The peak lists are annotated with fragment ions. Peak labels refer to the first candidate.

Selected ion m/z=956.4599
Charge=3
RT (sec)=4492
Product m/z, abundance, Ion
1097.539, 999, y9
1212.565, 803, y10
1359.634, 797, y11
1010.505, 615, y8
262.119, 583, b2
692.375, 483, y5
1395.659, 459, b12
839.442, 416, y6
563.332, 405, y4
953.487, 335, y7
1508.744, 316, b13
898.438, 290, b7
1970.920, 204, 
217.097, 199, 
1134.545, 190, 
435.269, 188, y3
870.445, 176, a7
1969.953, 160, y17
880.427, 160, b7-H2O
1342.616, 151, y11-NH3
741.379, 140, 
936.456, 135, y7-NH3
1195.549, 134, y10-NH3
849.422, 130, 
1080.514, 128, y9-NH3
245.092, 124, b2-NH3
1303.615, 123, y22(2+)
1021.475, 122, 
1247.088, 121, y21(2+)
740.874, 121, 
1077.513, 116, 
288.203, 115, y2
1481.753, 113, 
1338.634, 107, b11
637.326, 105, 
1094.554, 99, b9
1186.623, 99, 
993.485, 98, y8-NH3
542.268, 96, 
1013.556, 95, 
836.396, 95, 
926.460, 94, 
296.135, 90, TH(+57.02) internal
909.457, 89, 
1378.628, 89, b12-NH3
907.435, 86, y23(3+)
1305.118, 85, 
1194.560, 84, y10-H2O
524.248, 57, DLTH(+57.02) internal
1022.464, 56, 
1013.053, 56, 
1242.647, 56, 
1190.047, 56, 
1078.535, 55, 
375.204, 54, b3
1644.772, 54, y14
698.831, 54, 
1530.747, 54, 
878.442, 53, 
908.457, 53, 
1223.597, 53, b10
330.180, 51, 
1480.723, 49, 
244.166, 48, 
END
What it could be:
* FNLDLTH(+57.02)PVEDGIFDSGNFEQFLR (0.50)
* FNLD(+57.02)LTHPVEDGIFDSGNFEQFLR (0.20)

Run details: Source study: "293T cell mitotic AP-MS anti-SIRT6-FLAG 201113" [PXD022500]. In terms of species, the sample is from Homo sapiens. Recorded for this sample: strain: HEK293T; material: cells; treatment: paclitaxel (mitotic arrest); time: mitosis; medium: DMEM with 10% fetal bovine serum; extract: anti-FLAG immunoprecipitation, in-gel digest. Proteolysis: trypsin. The peptide ions were fragmented by HCD; the mass spectrometer was Q Exactive HF.